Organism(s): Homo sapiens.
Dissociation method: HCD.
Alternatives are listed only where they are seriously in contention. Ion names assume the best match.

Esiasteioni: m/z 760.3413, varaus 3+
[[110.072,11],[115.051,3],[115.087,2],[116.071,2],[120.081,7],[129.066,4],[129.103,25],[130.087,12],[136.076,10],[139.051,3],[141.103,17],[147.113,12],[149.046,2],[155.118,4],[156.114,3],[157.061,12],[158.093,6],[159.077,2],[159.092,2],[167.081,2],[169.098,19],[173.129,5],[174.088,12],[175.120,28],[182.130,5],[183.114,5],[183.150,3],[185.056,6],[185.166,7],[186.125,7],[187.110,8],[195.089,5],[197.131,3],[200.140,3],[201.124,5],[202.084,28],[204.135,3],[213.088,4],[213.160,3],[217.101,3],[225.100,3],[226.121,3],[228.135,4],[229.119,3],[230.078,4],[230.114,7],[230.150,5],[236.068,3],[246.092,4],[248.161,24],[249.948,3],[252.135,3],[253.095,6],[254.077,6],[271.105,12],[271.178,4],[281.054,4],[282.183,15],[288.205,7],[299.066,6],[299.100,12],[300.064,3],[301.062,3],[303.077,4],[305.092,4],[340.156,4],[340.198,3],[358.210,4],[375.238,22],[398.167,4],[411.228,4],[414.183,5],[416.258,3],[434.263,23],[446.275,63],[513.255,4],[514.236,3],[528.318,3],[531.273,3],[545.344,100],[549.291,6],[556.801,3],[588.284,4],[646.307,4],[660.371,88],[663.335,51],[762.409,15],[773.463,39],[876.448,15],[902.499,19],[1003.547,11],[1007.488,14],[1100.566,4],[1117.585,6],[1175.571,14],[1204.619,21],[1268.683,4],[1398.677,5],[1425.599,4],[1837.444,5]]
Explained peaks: y5 545.34 | y6 660.37 | y4 446.28 | y7 773.46 | y1 175.12 | SN internal 202.08 | y3 375.24 | y11 1204.62 | y8 902.50 | y18-H2O++ 1007.49 | SN-CO internal 174.09 | H immonium 110.07 | y9 1003.55 | IV-CO internal 185.17 | y2 288.21 | y10 1117.59 | y1-NH3 158.09 | SL-H2O internal 183.11 | SL internal 201.12 | SL-CO internal 173.13 | GH internal 195.09 | y2-NH3 271.18 | y10-NH3 1100.57 | y3-NH3 358.21 | HS internal 225.10 | y5-NH3 528.32 | ID internal 229.12 | IV internal 213.16 | AS internal 159.08
Top hit: SC(+57.02)IVC(+57.02)NM(+15.99)GHSNTEIDVASLR
Conf.: 80%
Other contenders: SIC(+57.02)VC(+57.02)NM(+15.99)GHSNTEIDVASLR [10%]
The peaks leave doubt about the order of one residue pair.
Precursor neutral mass: 2278.002 Da